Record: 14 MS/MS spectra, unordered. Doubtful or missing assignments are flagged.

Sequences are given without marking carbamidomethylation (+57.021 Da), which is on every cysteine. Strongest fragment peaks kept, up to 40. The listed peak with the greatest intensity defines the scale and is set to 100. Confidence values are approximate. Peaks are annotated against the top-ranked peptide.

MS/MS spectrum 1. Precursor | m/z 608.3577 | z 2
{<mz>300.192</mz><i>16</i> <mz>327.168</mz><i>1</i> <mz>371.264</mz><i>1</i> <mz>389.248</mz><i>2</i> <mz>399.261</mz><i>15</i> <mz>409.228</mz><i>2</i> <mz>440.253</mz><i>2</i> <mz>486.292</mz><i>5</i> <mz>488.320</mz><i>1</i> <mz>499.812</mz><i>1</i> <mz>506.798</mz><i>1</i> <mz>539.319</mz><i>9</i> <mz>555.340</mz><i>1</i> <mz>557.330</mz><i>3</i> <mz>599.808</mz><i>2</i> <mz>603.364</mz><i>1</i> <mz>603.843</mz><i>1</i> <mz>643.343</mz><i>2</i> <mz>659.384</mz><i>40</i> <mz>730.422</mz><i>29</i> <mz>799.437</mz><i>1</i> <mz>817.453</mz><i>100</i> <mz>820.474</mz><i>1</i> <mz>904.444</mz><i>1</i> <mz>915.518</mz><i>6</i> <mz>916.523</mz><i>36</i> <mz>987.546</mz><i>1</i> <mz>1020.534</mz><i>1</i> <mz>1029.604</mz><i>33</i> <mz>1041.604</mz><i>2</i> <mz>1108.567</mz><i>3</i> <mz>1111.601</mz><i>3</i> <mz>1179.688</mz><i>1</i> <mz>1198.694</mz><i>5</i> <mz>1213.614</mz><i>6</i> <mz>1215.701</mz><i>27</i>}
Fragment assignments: [(817.453, "y7"), (659.384, "y5"), (916.523, "y8"), (1029.604, "y9"), (730.422, "y6"), (1215.701, "parent"), (300.192, "b3"), (399.261, "b4"), (539.319, "b6-H2O"), (486.292, "b5"), (557.330, "b6"), (389.248, "y2"), (409.228, "y7^2"), (371.264, "a4"), (488.320, "y3"), (506.798, "y9-NH3^2"), (799.437, "y7-H2O")]
Top candidate: SVLVSAGNVK[+86.0368]R
Confidence in the match: probable
Molecular formula: C52H94N16O17
Monoisotopic mass: 1214.6983 Da
Bonds covered: 7 of 10

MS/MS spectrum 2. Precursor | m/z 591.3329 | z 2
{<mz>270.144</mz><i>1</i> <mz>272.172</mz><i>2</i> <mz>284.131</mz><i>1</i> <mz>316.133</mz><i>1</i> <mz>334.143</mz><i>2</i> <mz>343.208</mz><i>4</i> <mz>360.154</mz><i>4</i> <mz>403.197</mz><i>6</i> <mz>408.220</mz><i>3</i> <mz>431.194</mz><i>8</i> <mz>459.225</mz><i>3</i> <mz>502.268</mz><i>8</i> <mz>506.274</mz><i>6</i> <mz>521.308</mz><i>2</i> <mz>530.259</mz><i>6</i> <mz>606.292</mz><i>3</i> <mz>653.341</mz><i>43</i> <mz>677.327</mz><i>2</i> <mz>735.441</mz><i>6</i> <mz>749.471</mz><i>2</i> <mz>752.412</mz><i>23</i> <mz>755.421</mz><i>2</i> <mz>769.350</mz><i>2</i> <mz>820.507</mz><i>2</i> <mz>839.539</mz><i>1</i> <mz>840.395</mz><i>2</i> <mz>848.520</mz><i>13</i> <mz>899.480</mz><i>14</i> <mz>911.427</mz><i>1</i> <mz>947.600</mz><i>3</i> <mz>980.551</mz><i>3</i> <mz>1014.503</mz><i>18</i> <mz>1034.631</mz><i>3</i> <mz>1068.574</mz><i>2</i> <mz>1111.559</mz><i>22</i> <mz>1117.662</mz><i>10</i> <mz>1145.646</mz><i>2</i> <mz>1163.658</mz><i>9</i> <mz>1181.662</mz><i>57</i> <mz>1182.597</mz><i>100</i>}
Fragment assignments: [(1181.662, "parent"), (848.520, "y6"), (735.441, "y5"), (947.600, "y7"), (408.220, "y3"), (1034.631, "y8"), (334.143, "b3"), (521.308, "y4"), (316.133, "b3-H2O"), (270.144, "b3-CH4SO")]
Top candidate: M[+15.9949]SVLK[+86.0368]LFNK
Confidence in the match: uncertain

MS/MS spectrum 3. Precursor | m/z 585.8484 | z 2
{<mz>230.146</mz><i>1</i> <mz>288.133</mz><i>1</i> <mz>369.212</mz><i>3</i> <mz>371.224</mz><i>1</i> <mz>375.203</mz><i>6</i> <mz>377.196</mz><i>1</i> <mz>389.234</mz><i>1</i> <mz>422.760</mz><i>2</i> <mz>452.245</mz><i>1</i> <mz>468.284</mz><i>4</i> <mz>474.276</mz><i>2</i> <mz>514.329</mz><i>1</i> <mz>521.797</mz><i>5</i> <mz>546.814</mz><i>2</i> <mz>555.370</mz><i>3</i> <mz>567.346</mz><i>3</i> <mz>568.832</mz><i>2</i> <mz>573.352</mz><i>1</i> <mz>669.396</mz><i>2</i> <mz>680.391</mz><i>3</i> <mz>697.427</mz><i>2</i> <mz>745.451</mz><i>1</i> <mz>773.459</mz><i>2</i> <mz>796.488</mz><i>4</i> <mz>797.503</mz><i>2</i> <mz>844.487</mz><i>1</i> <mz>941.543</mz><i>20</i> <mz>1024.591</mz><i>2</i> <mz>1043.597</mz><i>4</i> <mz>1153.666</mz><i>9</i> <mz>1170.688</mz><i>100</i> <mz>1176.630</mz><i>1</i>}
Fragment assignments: [(1170.688, "parent"), (941.543, "y8"), (375.203, "y3"), (521.797, "y9^2"), (796.488, "b7"), (567.346, "internal PAK[+72.0211]VV"), (680.391, "b6-NH3"), (369.212, "internal PAK[+72.0211]"), (474.276, "y4"), (1024.591, "b9"), (773.459, "y6"), (697.427, "b6"), (230.146, "b2"), (371.224, "internal AK[+72.0211]V"), (844.487, "y7"), (573.352, "y5")]
Top candidate: KTPAK[+72.0211]VVPMK
Confidence in the match: probable
Molecular formula: C53H95N13O14S
Monoisotopic mass: 1169.6842 Da
Bonds covered: 8 of 9

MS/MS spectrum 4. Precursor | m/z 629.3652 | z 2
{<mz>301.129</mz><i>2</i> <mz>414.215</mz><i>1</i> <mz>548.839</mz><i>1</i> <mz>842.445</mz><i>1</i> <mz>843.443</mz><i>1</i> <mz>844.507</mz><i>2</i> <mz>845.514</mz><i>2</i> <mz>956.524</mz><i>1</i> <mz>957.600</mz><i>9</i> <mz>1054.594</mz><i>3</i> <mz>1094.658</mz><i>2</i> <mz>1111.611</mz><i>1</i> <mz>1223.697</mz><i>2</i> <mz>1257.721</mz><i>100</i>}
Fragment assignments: [(1257.721, "parent"), (957.600, "y8"), (1054.594, "b8"), (1094.658, "y9"), (301.129, "b2"), (844.507, "y7"), (414.215, "b3"), (843.443, "b6+i"), (842.445, "b6"), (1111.611, "b9")]
Top candidate: YHLK[+86.0368]DVIVGK
Confidence in the match: probable
Molecular formula: C59H96N14O16
Monoisotopic mass: 1256.7129 Da
Bonds covered: 6 of 9

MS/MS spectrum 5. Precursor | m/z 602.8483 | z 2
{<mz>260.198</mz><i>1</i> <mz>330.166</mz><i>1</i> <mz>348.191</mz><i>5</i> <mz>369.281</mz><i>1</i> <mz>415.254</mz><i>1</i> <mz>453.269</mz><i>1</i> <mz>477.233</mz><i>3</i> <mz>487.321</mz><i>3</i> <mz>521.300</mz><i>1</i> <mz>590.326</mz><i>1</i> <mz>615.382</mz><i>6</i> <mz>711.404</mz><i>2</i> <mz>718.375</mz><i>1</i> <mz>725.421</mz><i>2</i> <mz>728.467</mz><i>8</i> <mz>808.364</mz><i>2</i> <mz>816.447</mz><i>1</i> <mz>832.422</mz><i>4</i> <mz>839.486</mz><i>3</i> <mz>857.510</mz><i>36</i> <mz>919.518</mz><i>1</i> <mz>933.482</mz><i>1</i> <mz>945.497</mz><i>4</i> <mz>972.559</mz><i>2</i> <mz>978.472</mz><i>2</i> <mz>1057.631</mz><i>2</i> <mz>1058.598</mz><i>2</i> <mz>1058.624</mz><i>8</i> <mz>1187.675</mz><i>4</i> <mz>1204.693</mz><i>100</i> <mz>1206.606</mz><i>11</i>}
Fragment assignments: [(1204.693, "parent"), (857.510, "y7"), (728.467, "y6"), (615.382, "y5"), (348.191, "b2"), (945.497, "b7"), (832.422, "b6"), (487.321, "y4"), (839.486, "y7-H2O"), (477.233, "b3"), (1057.631, "y8"), (1058.598, "b8"), (260.198, "y2"), (718.375, "b5"), (590.326, "b4")]
Top candidate: FK[+72.0211]EIQNLIK
Confidence in the match: probable
Molecular formula: C56H93N13O16
Monoisotopic mass: 1203.6863 Da
Bonds covered: 8 of 8

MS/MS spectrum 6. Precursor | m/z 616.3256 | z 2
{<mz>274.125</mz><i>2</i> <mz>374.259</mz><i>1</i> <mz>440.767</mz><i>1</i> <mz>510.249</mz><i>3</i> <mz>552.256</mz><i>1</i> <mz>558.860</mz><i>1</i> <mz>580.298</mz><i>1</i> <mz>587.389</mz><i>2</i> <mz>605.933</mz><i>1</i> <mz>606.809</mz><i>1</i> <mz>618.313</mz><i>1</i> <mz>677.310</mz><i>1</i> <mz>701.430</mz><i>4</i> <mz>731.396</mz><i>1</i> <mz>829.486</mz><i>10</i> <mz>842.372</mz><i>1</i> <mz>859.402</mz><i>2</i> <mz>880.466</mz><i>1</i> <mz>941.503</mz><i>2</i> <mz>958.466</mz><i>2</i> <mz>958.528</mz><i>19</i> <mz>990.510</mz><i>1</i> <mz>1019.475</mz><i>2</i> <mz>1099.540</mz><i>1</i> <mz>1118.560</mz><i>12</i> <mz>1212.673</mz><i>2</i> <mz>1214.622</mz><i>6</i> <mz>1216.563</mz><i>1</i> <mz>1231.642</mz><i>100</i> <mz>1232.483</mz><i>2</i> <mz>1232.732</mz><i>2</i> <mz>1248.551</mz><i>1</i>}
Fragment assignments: [(1231.642, "parent"), (958.528, "y7"), (1118.560, "y8"), (829.486, "y6"), (701.430, "y5"), (859.402, "b6"), (587.389, "y4"), (941.503, "y7-NH3"), (958.466, "b7"), (274.125, "b2"), (842.372, "b6-NH3")]
Top candidate: LCEQNK[+86.0368]VVR
Confidence in the match: probable
Molecular formula: C51H90N16O17S
Monoisotopic mass: 1230.6391 Da
Bonds covered: 7 of 8

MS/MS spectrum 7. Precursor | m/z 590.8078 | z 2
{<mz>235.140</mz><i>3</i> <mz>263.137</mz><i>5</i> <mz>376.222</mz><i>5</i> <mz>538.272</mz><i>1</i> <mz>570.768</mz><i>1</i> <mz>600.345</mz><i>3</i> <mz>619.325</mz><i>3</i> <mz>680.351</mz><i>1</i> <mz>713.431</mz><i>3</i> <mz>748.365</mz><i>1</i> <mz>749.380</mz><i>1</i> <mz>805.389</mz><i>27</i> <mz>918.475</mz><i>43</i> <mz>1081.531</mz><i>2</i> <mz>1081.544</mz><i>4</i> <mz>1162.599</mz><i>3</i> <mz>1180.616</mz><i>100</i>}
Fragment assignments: [(918.475, "y7"), (805.389, "y6"), (263.137, "b2"), (376.222, "b3"), (1081.544, "y8"), (235.140, "a2"), (619.325, "y4"), (748.365, "y5")]
Top candidate: VYIGEEEK[+86.0368]K
Confidence in the match: probable
Molecular formula: C53H85N11O19
Monoisotopic mass: 1179.6023 Da
Bonds covered: 5 of 8

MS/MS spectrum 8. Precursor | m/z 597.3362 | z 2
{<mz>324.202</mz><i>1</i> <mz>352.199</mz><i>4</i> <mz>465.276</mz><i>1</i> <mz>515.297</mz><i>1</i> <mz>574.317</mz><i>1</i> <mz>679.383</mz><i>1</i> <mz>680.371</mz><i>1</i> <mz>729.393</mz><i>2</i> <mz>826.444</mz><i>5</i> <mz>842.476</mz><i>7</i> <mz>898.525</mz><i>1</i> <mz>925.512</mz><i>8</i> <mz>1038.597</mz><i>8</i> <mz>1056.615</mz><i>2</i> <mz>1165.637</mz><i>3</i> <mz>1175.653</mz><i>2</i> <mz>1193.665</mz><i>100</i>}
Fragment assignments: [(1193.665, "parent"), (1038.597, "b8"), (925.512, "b7"), (842.476, "y7"), (826.444, "b6"), (352.199, "b2"), (1056.615, "y8"), (729.393, "y6"), (679.383, "b5"), (515.297, "y4"), (324.202, "a2")]
Top candidate: HK[+86.0368]LVDFVIH
Confidence in the match: probable
Molecular formula: C57H88N14O14
Monoisotopic mass: 1192.6604 Da
Bonds covered: 7 of 8

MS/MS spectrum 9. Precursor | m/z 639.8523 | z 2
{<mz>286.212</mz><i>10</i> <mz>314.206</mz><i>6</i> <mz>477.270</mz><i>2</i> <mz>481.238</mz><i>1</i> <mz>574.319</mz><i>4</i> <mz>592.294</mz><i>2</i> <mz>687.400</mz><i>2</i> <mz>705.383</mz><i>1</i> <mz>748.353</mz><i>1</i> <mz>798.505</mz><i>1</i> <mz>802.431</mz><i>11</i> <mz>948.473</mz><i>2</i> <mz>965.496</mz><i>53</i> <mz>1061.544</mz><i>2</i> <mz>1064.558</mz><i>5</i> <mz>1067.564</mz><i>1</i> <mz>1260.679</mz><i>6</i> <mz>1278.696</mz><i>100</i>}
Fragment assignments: [(1278.696, "parent"), (965.496, "y8"), (802.431, "y7"), (286.212, "a2"), (314.206, "b2"), (1064.558, "y9"), (574.319, "y5"), (948.473, "b7"), (687.400, "y6"), (477.270, "b3"), (592.294, "b4"), (1061.544, "b8"), (705.383, "b5")]
Top candidate: K[+86.0368]VYDLNEIAK
Confidence in the match: probable
Molecular formula: C58H95N13O19
Monoisotopic mass: 1277.6867 Da
Bonds covered: 7 of 9

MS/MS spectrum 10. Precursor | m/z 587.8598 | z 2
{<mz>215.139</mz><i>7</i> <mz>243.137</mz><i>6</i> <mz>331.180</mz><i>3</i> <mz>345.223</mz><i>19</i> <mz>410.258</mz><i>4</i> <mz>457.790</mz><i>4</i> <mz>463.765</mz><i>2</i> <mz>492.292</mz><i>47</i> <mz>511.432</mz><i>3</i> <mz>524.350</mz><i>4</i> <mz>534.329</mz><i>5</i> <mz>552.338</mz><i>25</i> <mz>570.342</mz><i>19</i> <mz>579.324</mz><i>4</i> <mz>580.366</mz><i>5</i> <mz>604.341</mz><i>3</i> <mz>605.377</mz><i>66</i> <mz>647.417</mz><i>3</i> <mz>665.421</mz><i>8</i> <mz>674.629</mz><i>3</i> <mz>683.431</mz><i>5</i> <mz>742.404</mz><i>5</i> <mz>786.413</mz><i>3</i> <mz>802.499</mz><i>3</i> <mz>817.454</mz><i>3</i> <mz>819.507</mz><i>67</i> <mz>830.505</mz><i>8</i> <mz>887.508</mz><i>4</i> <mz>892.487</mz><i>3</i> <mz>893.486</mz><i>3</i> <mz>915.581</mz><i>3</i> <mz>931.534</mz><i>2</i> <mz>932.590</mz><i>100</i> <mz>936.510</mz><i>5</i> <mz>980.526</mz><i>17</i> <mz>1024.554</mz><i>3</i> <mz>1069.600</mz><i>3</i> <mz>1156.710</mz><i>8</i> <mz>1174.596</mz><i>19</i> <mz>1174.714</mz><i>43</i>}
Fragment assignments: [(932.590, "y7"), (819.507, "y6"), (605.377, "y5"), (492.292, "y4"), (1174.714, "parent"), (552.338, "b4-H2O"), (345.223, "y3"), (570.342, "b4"), (830.505, "b6"), (665.421, "b5-H2O"), (215.139, "a2"), (243.137, "b2"), (683.431, "b5"), (410.258, "y6^2")]
Top candidate: EIIK[+86.0368]LFGLR
Confidence in the match: probable
Molecular formula: C56H95N13O14
Monoisotopic mass: 1173.7121 Da
Bonds covered: 5 of 8

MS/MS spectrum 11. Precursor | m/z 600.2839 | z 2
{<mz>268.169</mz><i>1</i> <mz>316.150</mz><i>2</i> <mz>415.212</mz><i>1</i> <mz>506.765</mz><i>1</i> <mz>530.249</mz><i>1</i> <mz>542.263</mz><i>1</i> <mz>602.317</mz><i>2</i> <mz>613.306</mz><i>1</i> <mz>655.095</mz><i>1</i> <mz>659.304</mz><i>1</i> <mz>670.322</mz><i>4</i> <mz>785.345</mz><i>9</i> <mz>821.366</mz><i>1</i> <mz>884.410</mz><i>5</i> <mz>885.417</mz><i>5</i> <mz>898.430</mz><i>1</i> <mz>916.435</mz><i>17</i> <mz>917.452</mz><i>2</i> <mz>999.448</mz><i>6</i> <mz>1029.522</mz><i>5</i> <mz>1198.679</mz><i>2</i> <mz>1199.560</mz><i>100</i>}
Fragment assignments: [(1199.560, "parent"), (785.345, "y7"), (999.448, "y9"), (885.417, "y8+i"), (884.410, "y8"), (670.322, "y6"), (316.150, "b2"), (530.249, "b4"), (415.212, "b3"), (542.263, "y4"), (613.306, "y5"), (821.366, "b7")]
Top candidate: K[+72.0211]DVDGAYMTK
Confidence in the match: probable
Molecular formula: C51H82N12O19S
Monoisotopic mass: 1198.5540 Da
Bonds covered: 7 of 9

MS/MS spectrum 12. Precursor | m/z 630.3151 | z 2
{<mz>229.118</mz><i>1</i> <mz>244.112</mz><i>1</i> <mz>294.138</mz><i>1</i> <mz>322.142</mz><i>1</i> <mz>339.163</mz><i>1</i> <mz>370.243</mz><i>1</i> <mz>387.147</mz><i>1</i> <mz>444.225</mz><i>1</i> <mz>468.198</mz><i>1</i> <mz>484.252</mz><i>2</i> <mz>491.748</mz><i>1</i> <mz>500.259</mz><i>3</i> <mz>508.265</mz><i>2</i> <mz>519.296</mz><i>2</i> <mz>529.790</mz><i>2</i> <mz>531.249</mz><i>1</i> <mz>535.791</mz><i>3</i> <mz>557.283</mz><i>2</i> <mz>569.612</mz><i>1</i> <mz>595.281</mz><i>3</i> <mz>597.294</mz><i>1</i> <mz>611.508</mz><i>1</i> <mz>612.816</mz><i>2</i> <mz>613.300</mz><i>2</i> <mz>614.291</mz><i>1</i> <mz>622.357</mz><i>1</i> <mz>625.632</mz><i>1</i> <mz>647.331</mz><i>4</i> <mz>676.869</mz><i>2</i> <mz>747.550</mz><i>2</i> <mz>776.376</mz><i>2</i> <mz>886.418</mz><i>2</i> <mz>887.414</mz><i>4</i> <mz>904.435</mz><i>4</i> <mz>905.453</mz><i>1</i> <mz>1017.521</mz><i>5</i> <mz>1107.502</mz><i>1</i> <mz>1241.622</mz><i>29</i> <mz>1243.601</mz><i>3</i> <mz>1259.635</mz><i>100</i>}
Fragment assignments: [(1017.521, "y7"), (887.414, "y6-NH3"), (647.331, "y4"), (904.435, "y6"), (500.259, "y7-H2O^2"), (595.281, "b5-H2O"), (484.252, "b4"), (886.418, "y6-H2O"), (776.376, "y5"), (613.300, "b5"), (557.283, "y8-H2O^2"), (339.163, "b3-NH3")]
Top candidate: QNLQEEK[+86.0368]ER
Confidence in the match: probable
Molecular formula: C51H86N16O21
Monoisotopic mass: 1258.6153 Da
Bonds covered: 4 of 8

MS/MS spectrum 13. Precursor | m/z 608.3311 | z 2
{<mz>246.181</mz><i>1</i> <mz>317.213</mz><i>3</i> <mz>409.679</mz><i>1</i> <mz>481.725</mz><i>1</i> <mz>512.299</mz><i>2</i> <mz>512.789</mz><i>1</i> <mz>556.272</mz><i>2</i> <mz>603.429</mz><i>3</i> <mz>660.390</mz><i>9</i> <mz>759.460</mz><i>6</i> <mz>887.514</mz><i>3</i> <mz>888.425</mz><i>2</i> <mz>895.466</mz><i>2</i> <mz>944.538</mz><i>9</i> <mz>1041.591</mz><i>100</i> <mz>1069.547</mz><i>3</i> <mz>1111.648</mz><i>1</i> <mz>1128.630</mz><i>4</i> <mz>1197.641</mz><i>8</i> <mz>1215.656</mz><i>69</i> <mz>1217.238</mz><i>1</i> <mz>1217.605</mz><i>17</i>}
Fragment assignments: [(1041.591, "y9"), (1215.656, "parent"), (660.390, "y5"), (944.538, "y8"), (759.460, "y6"), (1128.630, "y10"), (317.213, "y3"), (887.514, "y7"), (1069.547, "b10"), (556.272, "b6"), (512.299, "y9-H2O^2"), (246.181, "y2"), (512.789, "y9-NH3^2")]
Top candidate: SSPGQVK[+86.0368]EAVK
Confidence in the match: probable
Molecular formula: C52H90N14O19
Monoisotopic mass: 1214.6507 Da
Bonds covered: 9 of 10

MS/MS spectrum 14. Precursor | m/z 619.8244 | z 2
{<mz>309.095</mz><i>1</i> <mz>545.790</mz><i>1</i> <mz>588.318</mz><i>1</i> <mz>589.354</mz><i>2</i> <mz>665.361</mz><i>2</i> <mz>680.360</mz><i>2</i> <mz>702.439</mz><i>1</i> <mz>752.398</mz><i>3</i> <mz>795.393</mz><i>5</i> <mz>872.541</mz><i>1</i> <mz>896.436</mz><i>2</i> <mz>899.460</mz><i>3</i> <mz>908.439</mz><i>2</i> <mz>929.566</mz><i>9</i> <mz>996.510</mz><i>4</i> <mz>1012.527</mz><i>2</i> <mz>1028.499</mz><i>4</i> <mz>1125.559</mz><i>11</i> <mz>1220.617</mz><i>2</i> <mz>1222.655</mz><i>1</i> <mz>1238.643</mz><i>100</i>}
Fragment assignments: [(1238.643, "parent"), (1125.559, "y8"), (1028.499, "y7"), (899.460, "y6"), (752.398, "y5"), (665.361, "y4")]
Top candidate: LPEFSFEK[+86.0368]R
Confidence in the match: uncertain

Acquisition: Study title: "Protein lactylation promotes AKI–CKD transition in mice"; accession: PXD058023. The analysed material came from Mus musculus. The sample was digested using trypsin. The mass spectrometer was timsTOF Pro. The software merged each recognised isotope cluster into one peak at charge 1.